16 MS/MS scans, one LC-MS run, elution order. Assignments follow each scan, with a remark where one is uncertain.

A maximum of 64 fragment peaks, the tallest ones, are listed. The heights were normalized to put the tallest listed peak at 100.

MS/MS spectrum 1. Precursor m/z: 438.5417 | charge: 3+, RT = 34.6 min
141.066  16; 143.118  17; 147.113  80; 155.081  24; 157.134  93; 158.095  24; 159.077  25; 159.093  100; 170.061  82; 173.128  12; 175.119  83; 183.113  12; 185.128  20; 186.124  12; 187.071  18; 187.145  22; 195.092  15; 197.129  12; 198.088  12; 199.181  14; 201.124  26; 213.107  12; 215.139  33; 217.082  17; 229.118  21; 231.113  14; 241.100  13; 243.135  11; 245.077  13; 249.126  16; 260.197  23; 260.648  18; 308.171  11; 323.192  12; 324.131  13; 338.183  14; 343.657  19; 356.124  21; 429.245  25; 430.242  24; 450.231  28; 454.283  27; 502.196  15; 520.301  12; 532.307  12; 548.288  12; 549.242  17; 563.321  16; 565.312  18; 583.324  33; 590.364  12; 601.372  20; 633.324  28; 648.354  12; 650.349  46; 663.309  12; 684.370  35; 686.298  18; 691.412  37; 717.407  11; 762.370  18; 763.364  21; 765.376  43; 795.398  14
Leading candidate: EANNVVHC(+57.02)VDR picked at isotope +1 (0.30)
Annotated peaks:
m/z 158.10: y1-17
m/z 175.12: y1
m/z 343.66: y5^2+
m/z 549.24: y4
m/z 686.30: y5

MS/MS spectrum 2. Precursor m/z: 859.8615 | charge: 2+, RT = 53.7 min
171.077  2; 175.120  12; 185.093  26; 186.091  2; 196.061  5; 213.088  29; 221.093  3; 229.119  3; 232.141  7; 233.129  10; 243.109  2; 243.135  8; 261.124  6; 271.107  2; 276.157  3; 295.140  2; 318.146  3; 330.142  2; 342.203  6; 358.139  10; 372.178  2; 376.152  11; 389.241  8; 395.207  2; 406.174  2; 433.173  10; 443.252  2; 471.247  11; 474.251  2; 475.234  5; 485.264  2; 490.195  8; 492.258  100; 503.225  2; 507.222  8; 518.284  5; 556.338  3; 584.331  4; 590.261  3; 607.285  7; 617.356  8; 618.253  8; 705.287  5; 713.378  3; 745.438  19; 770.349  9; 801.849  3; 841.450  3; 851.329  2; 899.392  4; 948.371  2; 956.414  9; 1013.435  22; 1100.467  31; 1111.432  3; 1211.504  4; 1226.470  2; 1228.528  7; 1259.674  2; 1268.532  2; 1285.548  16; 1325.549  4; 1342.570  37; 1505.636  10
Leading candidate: DPYGGQSGGEYDPYGR picked at isotope +1 (0.99)
Chemical formula: C74H100N20O28
Monoisotopic mass: 1716.7016 Da
Intensity explained: 81%
Annotated peaks:
m/z 175.12: y1
m/z 185.09: a2
m/z 213.09: b2
m/z 221.09: internal YG
m/z 232.14: y2
m/z 233.13: internal PY-28
m/z 243.11: internal GGQ
m/z 261.12: internal PY
m/z 318.15: internal PYG
m/z 330.14: internal GGQS
m/z 358.14: b3-18
m/z 376.15: b3
m/z 395.21: y3
m/z 406.17: internal YGGQ
m/z 433.17: b4
m/z 474.25: y4-18
m/z 475.23: y4-17
m/z 490.20: b5
m/z 492.26: y4
m/z 503.23: internal PYGGQ
m/z 507.22: y9^2+
m/z 590.26: y5-17
m/z 607.29: y5
m/z 618.25: b6
m/z 705.29: b7
m/z 770.35: y6
m/z 801.85: y15^2+
m/z 899.39: y7
m/z 948.37: b10
m/z 956.41: y8
m/z 1013.44: y9
m/z 1100.47: y10
m/z 1111.43: b11
m/z 1211.50: y11-17
m/z 1226.47: b12
m/z 1228.53: y11
m/z 1268.53: y12-17
m/z 1285.55: y12
m/z 1325.55: y13-17
m/z 1342.57: y13
m/z 1505.64: y14

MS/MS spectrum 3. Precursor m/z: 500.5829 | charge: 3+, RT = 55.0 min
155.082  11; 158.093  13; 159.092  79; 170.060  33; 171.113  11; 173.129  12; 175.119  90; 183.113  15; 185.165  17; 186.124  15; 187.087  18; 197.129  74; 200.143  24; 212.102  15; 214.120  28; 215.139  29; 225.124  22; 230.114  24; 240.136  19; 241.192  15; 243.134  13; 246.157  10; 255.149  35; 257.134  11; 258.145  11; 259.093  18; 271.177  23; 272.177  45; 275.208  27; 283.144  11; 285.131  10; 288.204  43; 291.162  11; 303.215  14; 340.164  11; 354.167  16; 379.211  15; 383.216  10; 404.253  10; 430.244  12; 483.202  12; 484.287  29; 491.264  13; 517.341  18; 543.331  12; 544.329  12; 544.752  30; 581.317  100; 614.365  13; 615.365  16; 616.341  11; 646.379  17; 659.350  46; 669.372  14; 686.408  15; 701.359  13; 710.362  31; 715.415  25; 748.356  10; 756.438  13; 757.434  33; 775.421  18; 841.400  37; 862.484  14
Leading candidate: WLGATQMEPTHAR picked at isotope +2 (0.99)
Chemical formula: C65H100N20O19S
Monoisotopic mass: 1496.7194 Da
Intensity explained: 32%
Annotated peaks:
m/z 158.09: y1-17
m/z 159.09: immonium W
m/z 175.12: y1
m/z 212.10: internal GAT-18
m/z 230.11: internal GAT
m/z 246.16: y2
m/z 272.18: a2
m/z 291.16: y5^2+
m/z 383.22: y3
m/z 581.32: y5
m/z 710.36: y6
m/z 841.40: y7

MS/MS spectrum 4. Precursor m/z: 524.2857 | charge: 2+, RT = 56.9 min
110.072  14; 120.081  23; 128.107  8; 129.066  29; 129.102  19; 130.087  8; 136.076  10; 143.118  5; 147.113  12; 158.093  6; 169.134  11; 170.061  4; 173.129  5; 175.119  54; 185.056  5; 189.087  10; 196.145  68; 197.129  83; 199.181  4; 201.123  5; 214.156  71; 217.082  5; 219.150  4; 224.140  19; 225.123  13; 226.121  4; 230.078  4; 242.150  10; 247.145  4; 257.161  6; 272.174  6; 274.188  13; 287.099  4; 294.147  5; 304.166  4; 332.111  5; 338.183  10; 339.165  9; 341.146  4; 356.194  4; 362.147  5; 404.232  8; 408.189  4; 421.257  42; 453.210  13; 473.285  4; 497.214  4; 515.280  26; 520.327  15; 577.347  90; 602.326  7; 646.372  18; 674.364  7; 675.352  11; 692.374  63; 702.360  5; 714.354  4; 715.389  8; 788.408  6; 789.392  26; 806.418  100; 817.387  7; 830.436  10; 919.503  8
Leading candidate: QINN(+0.98)GVFVR (0.99)
Chemical formula: C46H74N14O14
Monoisotopic mass: 1046.5509 Da
Intensity explained: 61%
Annotated peaks:
m/z 120.08: immonium F
m/z 158.09: y1-17
m/z 175.12: y1
m/z 214.16: a2
m/z 219.15: internal VF-28
m/z 224.14: b2-18
m/z 225.12: b2-17
m/z 230.08: internal NN(+0.98)
m/z 242.15: b2
m/z 247.15: internal VF
m/z 257.16: y2-17
m/z 274.19: y2
m/z 287.10: internal NN(+0.98)G
m/z 304.17: internal GVF
m/z 338.18: b3-18
m/z 339.17: b3-17
m/z 356.19: b3
m/z 404.23: y3-17
m/z 421.26: y3
m/z 453.21: b4-18
m/z 515.28: p-18^2+
m/z 520.33: y4
m/z 577.35: y5
m/z 675.35: y6-17
m/z 692.37: y6
m/z 789.39: y7-17
m/z 806.42: y7
m/z 919.50: y8

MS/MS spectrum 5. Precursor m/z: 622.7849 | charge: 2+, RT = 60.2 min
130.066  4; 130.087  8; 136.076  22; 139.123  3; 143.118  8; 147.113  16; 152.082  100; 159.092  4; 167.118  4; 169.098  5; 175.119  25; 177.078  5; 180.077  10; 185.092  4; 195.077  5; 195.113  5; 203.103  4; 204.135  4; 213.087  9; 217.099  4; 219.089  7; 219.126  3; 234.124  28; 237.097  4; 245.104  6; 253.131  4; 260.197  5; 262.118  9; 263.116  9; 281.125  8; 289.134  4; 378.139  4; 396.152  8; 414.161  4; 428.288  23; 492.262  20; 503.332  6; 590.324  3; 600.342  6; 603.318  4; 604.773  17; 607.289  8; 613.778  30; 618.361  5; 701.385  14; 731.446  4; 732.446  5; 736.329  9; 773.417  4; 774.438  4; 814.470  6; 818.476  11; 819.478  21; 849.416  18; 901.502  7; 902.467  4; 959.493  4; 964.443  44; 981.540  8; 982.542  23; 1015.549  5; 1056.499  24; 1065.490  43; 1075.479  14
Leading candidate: (+42.01)-HTDLEDSVMR (0.85)
Chemical formula: C50H81N15O20S
Monoisotopic mass: 1243.5503 Da
Intensity explained: 46%
Annotated peaks:
m/z 152.08: a1
m/z 175.12: y1
m/z 180.08: b1
m/z 253.13: a2
m/z 263.12: b2-18
m/z 281.13: b2
m/z 289.13: y2-17
m/z 378.14: b3-18
m/z 396.15: b3
m/z 492.26: y4
m/z 607.29: y5
m/z 613.78: p-18^2+
m/z 736.33: y6
m/z 849.42: y7
m/z 964.44: y8
m/z 1065.49: y9

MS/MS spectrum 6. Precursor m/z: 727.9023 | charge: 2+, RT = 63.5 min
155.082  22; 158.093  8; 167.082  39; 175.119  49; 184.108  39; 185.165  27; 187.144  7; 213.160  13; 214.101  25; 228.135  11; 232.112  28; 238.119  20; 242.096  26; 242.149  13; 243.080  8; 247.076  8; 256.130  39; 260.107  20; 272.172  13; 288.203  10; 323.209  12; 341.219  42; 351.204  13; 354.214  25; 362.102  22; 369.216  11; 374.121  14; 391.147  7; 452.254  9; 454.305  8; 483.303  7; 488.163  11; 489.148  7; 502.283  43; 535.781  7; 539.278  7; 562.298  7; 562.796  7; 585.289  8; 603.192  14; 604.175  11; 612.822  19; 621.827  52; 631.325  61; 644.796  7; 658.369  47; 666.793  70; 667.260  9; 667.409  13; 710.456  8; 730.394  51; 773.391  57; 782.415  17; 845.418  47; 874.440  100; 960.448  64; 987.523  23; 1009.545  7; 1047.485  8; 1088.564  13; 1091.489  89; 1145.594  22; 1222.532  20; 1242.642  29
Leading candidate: VLPGTITN(+0.98)GQANIR (0.99)
Chemical formula: C62H107N19O21
Monoisotopic mass: 1453.7889 Da
Intensity explained: 36%
Annotated peaks:
m/z 158.09: y1-17
m/z 175.12: y1
m/z 185.17: a2
m/z 213.16: b2
m/z 238.12: internal PGT-18
m/z 256.13: internal PGT
m/z 288.20: y2
m/z 369.22: internal LPGT
m/z 535.78: y10-18^2+
m/z 585.29: internal PGTITN(+0.98)
m/z 612.82: y12-18^2+
m/z 621.83: y12^2+
m/z 658.37: y6
m/z 773.39: y7
m/z 874.44: y8
m/z 987.52: y9
m/z 1088.56: y10
m/z 1145.59: y11
m/z 1242.64: y12

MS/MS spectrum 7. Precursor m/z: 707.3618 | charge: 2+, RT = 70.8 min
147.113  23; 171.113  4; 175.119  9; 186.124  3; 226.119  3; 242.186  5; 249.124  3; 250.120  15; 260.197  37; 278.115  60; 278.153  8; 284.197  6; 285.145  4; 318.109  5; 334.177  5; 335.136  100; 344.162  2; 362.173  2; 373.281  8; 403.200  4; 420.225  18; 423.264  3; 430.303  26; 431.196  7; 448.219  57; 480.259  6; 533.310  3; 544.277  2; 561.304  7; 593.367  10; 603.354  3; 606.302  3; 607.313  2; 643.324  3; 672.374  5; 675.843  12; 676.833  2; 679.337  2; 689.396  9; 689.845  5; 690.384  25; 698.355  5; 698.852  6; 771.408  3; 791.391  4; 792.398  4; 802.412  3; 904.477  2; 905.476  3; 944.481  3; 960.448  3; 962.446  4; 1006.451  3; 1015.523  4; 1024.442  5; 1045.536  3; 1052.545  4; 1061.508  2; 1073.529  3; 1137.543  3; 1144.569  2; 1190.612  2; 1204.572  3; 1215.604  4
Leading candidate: (+42.01)-RAEASTLYASFR (0.40)
Annotated peaks:
m/z 175.12: y1
m/z 420.23: y7-18^2+
m/z 480.26: y4
m/z 643.32: y5
m/z 698.36: p-18^2+
m/z 698.85: p-17^2+
m/z 771.41: b7
m/z 944.48: y8
m/z 1015.52: y9
m/z 1144.57: y10
m/z 1215.60: y11

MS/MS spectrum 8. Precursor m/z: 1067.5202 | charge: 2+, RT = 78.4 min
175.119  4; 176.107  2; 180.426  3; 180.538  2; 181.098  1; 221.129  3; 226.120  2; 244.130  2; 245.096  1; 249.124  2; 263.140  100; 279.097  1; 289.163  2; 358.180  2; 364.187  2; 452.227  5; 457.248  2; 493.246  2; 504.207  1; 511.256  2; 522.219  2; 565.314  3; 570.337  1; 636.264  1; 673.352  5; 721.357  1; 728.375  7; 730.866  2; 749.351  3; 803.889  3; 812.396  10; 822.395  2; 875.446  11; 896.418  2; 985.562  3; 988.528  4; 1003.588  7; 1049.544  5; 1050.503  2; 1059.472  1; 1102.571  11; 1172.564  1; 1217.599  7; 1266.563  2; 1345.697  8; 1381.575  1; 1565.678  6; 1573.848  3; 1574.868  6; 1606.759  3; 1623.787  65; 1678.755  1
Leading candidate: YDKDNLFYIYNREYSK picked at isotope +3 (0.80)
Annotated peaks:
m/z 279.10: b2
m/z 504.21: b4-18
m/z 522.22: b4
m/z 636.26: b5
m/z 721.36: a6
m/z 749.35: b6
m/z 896.42: b7
m/z 1059.47: b8
m/z 1172.56: b9
m/z 1217.60: y9-18

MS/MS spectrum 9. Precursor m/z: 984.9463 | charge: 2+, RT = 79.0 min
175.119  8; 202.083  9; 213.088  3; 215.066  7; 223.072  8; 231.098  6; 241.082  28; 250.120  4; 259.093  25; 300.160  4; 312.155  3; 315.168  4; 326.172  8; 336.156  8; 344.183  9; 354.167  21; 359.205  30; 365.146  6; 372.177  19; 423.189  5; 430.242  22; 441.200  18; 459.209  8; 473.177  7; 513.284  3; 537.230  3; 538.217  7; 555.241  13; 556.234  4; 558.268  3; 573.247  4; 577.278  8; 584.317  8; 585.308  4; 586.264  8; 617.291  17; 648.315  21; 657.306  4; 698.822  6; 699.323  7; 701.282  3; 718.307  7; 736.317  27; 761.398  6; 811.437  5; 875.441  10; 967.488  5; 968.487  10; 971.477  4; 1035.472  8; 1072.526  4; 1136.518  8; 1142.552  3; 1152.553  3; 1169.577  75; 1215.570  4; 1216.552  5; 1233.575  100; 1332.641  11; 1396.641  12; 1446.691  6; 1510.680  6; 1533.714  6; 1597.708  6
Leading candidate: (+42.01)-DTLSNYPTC(+57.02)NIAM(+15.99)APSR (0.80)
Annotated peaks:
m/z 175.12: y1
m/z 202.08: internal SN
m/z 231.10: a2
m/z 241.08: b2-18
m/z 259.09: b2
m/z 315.17: internal LSN
m/z 344.18: a3
m/z 354.17: b3-18
m/z 359.21: y3
m/z 365.15: internal SNY
m/z 372.18: b3
m/z 430.24: y4
m/z 441.20: b4-18
m/z 459.21: b4
m/z 555.24: b5-18
m/z 577.28: y5
m/z 584.32: y6-64
m/z 586.26: internal PTC(+57.02)NI
m/z 617.29: y11^2+
m/z 648.32: y6
m/z 657.31: internal PTC(+57.02)NIA
m/z 698.82: y12^2+
m/z 699.32: y12^2+ iso1
m/z 718.31: b6-18
m/z 736.32: b6
m/z 761.40: y7
m/z 875.44: y8
m/z 971.48: y9-64
m/z 1035.47: y9
m/z 1072.53: y10-64
m/z 1136.52: y10
m/z 1169.58: y11-64
m/z 1215.57: y11-18
m/z 1216.55: y11-17
m/z 1233.58: y11
m/z 1332.64: y12-64
m/z 1396.64: y12
m/z 1446.69: y13-64
m/z 1510.68: y13
m/z 1533.71: y14-64
m/z 1597.71: y14

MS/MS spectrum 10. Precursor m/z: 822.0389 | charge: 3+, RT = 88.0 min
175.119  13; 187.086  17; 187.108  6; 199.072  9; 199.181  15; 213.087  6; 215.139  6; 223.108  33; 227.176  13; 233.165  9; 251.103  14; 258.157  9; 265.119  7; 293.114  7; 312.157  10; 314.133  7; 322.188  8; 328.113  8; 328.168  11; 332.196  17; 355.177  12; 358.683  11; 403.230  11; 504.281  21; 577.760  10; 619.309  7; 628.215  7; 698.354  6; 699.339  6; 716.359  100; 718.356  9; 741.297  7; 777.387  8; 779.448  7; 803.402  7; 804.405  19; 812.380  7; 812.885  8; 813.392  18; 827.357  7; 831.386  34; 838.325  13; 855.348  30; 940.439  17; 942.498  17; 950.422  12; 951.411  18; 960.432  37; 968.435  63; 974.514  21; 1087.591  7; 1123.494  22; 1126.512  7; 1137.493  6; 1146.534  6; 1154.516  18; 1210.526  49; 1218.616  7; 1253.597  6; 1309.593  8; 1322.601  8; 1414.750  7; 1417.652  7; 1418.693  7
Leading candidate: LPDDNGEGGIWVSYEDPDTAGQK picked at isotope +1 (0.99)
Chemical formula: C106H155N27O41
Monoisotopic mass: 2462.0874 Da
Intensity explained: 66%
Annotated peaks:
m/z 187.11: internal VS
m/z 213.09: internal PD
m/z 223.11: internal SY-28
m/z 251.10: internal SY
m/z 265.12: internal YE-28
m/z 293.11: internal YE
m/z 314.13: internal PDT
m/z 328.11: internal PDD
m/z 332.20: y3
m/z 358.68: y7^2+
m/z 403.23: y4
m/z 504.28: y5
m/z 619.31: y6
m/z 698.35: y7-18
m/z 699.34: y7-17
m/z 716.36: y7
m/z 827.36: a9
m/z 831.39: y8
m/z 838.33: b9-17
m/z 855.35: b9
m/z 940.44: a10
m/z 950.42: b10-18
m/z 951.41: b10-17
m/z 960.43: y9
m/z 968.44: b10
m/z 1123.49: y10
m/z 1137.49: b11-17
m/z 1154.52: b11
m/z 1210.53: y11
m/z 1253.60: b12
m/z 1309.59: y12
m/z 1322.60: b13-18

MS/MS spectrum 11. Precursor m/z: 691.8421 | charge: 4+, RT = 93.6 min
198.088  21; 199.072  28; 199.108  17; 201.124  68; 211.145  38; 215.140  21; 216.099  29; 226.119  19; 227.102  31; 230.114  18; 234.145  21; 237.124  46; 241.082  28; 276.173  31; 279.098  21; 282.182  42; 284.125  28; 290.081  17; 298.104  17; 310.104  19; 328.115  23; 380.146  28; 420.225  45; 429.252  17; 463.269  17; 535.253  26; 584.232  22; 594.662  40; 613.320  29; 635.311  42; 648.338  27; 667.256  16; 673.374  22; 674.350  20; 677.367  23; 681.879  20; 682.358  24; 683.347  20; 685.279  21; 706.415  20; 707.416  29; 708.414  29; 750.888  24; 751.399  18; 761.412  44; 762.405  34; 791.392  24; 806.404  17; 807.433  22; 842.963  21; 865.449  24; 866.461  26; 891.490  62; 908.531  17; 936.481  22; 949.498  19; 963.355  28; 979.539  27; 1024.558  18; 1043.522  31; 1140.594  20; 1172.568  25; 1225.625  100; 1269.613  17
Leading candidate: QSEEGATYDPALFKPETHLIDWSK picked at isotope +2 (0.99)
Chemical formula: C125H184N30O41
Monoisotopic mass: 2761.3235 Da
Intensity explained: 45%
Annotated peaks:
m/z 198.09: b2-18
m/z 199.07: b2-17
m/z 216.10: b2
m/z 230.11: internal GAT
m/z 234.15: y2
m/z 282.18: internal PAL
m/z 284.13: internal DPA
m/z 328.12: b3-17
m/z 380.15: internal TYD
m/z 420.23: y3
m/z 429.25: internal PALF
m/z 535.25: y4
m/z 584.23: b6-18
m/z 594.66: y15^3+
m/z 613.32: y10^2+
m/z 648.34: y5
m/z 677.37: y11^2+
m/z 685.28: b7-18
m/z 750.89: y12^2+
m/z 761.41: y6
m/z 807.43: y13^2+
m/z 842.96: y14^2+
m/z 891.49: y15^2+
m/z 963.36: b9-18
m/z 1225.63: y10

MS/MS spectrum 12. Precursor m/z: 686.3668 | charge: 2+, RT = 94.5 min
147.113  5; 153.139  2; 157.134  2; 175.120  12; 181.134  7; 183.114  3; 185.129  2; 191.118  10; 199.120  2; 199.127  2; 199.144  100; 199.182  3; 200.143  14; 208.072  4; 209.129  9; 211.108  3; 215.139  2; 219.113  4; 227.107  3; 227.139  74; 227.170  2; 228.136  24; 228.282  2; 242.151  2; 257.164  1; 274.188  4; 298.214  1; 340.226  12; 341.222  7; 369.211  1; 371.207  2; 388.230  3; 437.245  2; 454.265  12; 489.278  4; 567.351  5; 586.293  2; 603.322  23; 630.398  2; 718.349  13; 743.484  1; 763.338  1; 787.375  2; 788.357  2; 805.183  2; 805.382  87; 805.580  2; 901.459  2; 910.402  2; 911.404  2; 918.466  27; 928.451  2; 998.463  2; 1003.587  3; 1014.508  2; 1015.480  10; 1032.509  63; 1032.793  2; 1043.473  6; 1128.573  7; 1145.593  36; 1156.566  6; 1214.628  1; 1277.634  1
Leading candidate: (+42.01)-AIINISDNTNVR (0.80)
Annotated peaks:
m/z 175.12: y1
m/z 199.14: a2
m/z 209.13: b2-18
m/z 227.14: b2
m/z 228.14: internal IN
m/z 257.16: y2-17
m/z 274.19: y2
m/z 340.23: b3
m/z 371.21: y3-17
m/z 388.23: y3
m/z 437.25: b4-17
m/z 454.27: b4
m/z 489.28: y4
m/z 567.35: b5
m/z 586.29: y5-17
m/z 603.32: y5
m/z 718.35: y6
m/z 787.38: y7-18
m/z 788.36: y7-17
m/z 805.38: y7
m/z 918.47: y8
m/z 1014.51: y9-18
m/z 1015.48: y9-17
m/z 1032.51: y9
m/z 1128.57: y10-17
m/z 1145.59: y10

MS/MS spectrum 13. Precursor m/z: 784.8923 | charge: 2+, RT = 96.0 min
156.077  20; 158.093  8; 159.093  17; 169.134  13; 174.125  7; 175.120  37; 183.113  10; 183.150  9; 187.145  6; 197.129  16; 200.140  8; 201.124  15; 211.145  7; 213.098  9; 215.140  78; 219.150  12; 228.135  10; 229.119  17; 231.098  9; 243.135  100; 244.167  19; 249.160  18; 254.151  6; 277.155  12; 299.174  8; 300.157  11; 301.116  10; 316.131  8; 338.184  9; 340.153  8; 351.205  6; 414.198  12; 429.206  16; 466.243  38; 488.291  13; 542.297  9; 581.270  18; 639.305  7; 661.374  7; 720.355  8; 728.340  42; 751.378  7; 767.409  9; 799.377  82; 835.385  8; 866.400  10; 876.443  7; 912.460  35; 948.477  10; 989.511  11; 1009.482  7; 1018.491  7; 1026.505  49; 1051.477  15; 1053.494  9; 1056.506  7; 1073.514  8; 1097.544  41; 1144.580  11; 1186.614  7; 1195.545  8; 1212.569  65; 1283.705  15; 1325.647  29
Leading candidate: LEIDANLAFDQYR picked at isotope +1 (0.99)
Chemical formula: C70H106N18O23
Monoisotopic mass: 1566.7678 Da
Intensity explained: 64%
Annotated peaks:
m/z 158.09: y1-17
m/z 175.12: y1
m/z 200.14: internal NL-28
m/z 201.12: internal ID-28
m/z 215.14: a2
m/z 228.14: internal NL
m/z 229.12: internal ID
m/z 243.14: b2
m/z 299.17: internal ANL
m/z 300.16: internal IDA
m/z 301.12: internal DAN
m/z 338.18: y2
m/z 414.20: internal IDAN
m/z 466.24: y3
m/z 581.27: y4
m/z 639.31: b6-17
m/z 728.34: y5
m/z 799.38: y6
m/z 912.46: y7
m/z 1009.48: y8-17
m/z 1026.51: y8
m/z 1097.54: y9
m/z 1195.55: y10-17
m/z 1212.57: y10
m/z 1325.65: y11

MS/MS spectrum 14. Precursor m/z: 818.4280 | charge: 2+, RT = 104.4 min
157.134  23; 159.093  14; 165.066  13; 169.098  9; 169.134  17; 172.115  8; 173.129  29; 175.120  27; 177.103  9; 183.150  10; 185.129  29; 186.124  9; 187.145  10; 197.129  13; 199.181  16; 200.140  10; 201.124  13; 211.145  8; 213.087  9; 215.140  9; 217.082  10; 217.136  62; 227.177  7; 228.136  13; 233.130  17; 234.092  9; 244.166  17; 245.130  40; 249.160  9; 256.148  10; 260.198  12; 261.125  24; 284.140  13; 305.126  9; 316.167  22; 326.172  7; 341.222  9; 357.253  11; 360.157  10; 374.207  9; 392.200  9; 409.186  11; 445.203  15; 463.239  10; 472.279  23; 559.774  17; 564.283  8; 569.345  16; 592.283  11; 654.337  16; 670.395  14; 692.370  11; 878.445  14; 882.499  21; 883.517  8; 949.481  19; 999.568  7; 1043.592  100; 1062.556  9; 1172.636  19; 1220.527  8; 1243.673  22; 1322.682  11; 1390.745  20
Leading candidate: IAEPYIAWGYPN(+0.98)LK (0.98)
Chemical formula: C80H114N16O21
Monoisotopic mass: 1634.8344 Da
Intensity explained: 16%
Annotated peaks:
m/z 157.13: a2
m/z 159.09: immonium W
m/z 185.13: b2
m/z 260.20: y2
m/z 472.28: y4
m/z 692.37: y6
m/z 878.45: y7
m/z 949.48: y8
m/z 1062.56: y9
m/z 1322.68: y11

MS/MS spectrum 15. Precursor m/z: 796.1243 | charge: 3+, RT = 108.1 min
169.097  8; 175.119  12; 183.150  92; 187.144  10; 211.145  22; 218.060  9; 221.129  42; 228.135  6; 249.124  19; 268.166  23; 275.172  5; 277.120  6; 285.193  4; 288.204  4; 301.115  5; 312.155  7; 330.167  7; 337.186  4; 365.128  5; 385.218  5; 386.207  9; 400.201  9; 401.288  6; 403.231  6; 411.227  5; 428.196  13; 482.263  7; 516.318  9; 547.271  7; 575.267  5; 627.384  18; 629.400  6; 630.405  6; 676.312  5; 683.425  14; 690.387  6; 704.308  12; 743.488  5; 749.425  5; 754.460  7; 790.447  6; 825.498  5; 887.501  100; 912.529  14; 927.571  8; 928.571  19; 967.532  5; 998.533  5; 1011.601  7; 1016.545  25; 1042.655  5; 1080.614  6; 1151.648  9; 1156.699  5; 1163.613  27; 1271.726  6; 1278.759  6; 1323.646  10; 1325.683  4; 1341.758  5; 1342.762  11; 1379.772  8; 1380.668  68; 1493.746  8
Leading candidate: DPVVAPAVVSTAPAVVSAAPAVVAAR picked at isotope +1 (0.90)
Chemical formula: C107H181N29O32
Monoisotopic mass: 2384.3427 Da
Intensity explained: 11%
Annotated peaks:
m/z 175.12: y1
m/z 312.16: b3
m/z 411.23: b4
m/z 482.26: b5
m/z 683.43: y7
m/z 749.43: b8
m/z 754.46: y8
m/z 825.50: y9
m/z 912.53: y10
m/z 1011.60: y11
m/z 1278.76: y14

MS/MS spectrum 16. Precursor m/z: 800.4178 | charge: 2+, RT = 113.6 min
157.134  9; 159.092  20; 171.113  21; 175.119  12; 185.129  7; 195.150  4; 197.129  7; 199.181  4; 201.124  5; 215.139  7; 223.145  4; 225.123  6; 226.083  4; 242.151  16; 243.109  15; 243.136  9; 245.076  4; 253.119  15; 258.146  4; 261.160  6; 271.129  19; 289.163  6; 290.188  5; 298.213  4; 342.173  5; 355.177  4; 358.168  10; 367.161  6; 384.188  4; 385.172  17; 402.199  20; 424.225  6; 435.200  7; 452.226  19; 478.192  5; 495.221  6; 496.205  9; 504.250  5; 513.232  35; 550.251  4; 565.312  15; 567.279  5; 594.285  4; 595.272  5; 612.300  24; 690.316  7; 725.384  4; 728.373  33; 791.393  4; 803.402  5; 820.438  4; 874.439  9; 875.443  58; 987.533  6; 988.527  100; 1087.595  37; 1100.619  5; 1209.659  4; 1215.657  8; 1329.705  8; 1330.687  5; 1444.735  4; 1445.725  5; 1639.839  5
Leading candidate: (+42.01)-LDNQVLFYIYNR (0.65)
Annotated peaks:
m/z 175.12: y1
m/z 243.11: internal NQ
m/z 243.14: a2
m/z 253.12: b2-18
m/z 261.16: internal LF
m/z 271.13: b2
m/z 289.16: y2
m/z 367.16: b3-18
m/z 385.17: b3
m/z 424.23: internal LFY
m/z 435.20: y3-17
m/z 452.23: y3
m/z 495.22: b4-18
m/z 496.21: b4-17
m/z 513.23: b4
m/z 565.31: y4
m/z 594.29: b5-18
m/z 595.27: b5-17
m/z 612.30: b5
m/z 725.38: b6
m/z 728.37: y5
m/z 875.44: y6
m/z 988.53: y7
m/z 1087.60: y8
m/z 1215.66: y9
m/z 1329.71: y10
m/z 1444.74: y11

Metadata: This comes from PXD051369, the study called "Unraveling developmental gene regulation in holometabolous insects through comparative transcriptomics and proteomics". Sample from Bombyx mori. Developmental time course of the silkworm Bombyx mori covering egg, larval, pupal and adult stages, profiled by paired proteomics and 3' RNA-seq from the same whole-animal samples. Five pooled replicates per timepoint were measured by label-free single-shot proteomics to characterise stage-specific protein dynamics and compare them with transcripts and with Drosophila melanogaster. The sample: material: whole animal; time: pupa, day 3 post-pupation; stage: pupa. Cleavage enzyme: trypsin. Instrument: Orbitrap Exploris 480, HCD.